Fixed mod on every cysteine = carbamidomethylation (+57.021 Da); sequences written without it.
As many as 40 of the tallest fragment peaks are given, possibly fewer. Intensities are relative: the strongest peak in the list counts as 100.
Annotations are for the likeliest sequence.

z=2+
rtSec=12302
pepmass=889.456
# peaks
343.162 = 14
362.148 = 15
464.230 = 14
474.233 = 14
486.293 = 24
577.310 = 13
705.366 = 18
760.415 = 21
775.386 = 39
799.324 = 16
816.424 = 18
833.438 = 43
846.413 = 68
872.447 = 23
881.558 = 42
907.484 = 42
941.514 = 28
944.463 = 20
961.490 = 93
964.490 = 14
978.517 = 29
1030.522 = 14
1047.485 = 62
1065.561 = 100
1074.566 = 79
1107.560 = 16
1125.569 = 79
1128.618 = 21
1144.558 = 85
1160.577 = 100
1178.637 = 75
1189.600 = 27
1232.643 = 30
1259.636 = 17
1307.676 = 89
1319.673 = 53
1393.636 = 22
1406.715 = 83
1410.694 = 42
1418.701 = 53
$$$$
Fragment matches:
ion	m/z
y6	760.415
y7 +F	907.484
y8 +A	978.517
y9 +S	1065.561
y10 +L	1178.637
y11 +E	1307.676
b3 +NDL	343.162
y8-NH3	961.490
y12-NH3	1418.701
Sequences that fit:
  NDLQELSAFLEENKK (prob. 0.99)
Modified residues: none; Share of listed intensity explained: 31%; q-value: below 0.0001; Protein match: Pyridine nucleotide-disulfide oxidoreductase domain-containing protein (BN1205_040660, B6KNZ3); Organism: Toxoplasma gondii; Precursor neutral mass: 1776.897 Da; Order taken from the database: N1-L3, L10-K15

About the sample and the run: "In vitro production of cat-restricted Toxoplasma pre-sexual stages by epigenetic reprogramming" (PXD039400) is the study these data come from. The study covers Homo sapiens and Toxoplasma gondii RH. Sample conditions: strain: RH AP2XII-1 mAID / AP2XI-2 mAID; material: infected human foreskin fibroblast cells; genotype: AP2XII-1 and AP2XI-2 conditional double knockdown (auxin-inducible degron); treatment: indole-3-acetic acid (AP2 depletion); time: 48 h; medium: DMEM with 10% fetal bovine serum. The proteins were cleaved with trypsin. Acquisition instrument: Q Exactive HF.